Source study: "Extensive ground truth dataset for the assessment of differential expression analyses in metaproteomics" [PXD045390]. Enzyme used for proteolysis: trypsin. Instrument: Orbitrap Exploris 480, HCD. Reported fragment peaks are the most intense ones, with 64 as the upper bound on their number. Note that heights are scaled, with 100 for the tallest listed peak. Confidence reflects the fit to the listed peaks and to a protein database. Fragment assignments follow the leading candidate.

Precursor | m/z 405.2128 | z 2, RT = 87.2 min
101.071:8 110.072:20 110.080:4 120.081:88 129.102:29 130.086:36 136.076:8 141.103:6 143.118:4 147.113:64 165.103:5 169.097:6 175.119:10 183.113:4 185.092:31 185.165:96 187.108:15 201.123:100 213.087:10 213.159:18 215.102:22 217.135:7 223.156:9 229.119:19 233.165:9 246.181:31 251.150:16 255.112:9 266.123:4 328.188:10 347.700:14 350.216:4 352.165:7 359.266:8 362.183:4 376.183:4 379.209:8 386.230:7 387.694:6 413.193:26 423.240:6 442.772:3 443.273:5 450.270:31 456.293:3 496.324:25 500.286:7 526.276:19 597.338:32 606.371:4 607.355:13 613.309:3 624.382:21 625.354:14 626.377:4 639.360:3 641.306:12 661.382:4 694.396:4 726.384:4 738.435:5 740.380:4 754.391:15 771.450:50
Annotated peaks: 147.11: y1, 246.18: y2, 450.27: y4, 597.34: y5, 694.40: y6, 347.70: y6++, 213.09: b2, 129.10: y1-H2O, 130.09: y1-NH3, 185.09: a2, 352.17: int FGF, 120.08: Imm-F
Call: DPFGFVK - very strong, 99%
Chemical formula: C40H56N8O10
Theoretical neutral mass: 808.4119 Da
Error: -1.1 ppm
Matched intensity: 35%
Backbone bonds with an ion: 5 of 6
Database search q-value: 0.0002
Residues whose order the peaks leave open: G4-F5
Likely also present: IVDLFQHIVK [z=3] - 213.16: b2, 328.19: b3, 359.27: y3, 496.32: y4, 624.38: y5, 771.45: y6